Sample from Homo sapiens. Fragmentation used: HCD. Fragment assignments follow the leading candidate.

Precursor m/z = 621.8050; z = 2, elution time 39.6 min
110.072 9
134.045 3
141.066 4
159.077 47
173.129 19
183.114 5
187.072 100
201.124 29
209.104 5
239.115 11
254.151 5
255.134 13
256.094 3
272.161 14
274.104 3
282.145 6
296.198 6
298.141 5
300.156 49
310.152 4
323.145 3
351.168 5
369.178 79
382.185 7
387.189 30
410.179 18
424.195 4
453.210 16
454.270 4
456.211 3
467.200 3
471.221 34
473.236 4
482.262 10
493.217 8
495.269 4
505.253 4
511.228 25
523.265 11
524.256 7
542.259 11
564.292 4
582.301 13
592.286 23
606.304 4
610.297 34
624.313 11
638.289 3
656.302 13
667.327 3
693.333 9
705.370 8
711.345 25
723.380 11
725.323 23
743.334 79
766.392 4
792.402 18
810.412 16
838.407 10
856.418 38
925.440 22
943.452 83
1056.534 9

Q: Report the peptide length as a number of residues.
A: 12 amino acid residues.

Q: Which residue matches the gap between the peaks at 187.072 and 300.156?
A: Difference 113.084, in line with leucine or isoleucine (L/I) (residue mass 113.084).

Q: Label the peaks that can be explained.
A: 134.05 [y(1)+], 471.22 [y(4)+], 542.26 [y(5)+], 656.30 [y(6)+], 743.33 [y(7)+], 856.42 [y(8)+], 943.45 [y(9)+], 1056.53 [y(10)+], 564.29 [y(11)++], 187.07 [b(2)+], 300.16 [b(3)+], 387.19 [b(4)+], 453.21 [y(4)-H2O+], 638.29 [y(6)-H2O+], 725.32 [y(7)-H2O+], 838.41 [y(8)-H2O+], 925.44 [y(9)-H2O+], 282.15 [b(3)-H2O+], 369.18 [b(4)-H2O+], 482.26 [b(5)-H2O+], 159.08 [a(2)+], 272.16 [a(3)+], 173.13 [int(LS-CO)], 183.11 [int(LS-H2O)], 201.12 [int(LS)], 209.10 [int(AH)], 239.12 [int(HT)], 310.15 [int(AHT)], 323.15 [int(NAH)], 410.18 [int(SNAH)], 424.20 [int(NAHT)], 110.07 [imm. H]

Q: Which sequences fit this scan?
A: DALSISNAHTVD
Conf.: 0.99
Could also be: none found

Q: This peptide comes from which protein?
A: Probable methyltransferase-like protein 25 (METTL25, Q8N6Q8), residues 29 to 40.

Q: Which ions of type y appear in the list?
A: y1, y4, y5, y6, y7, y8, y9, y10 and y11.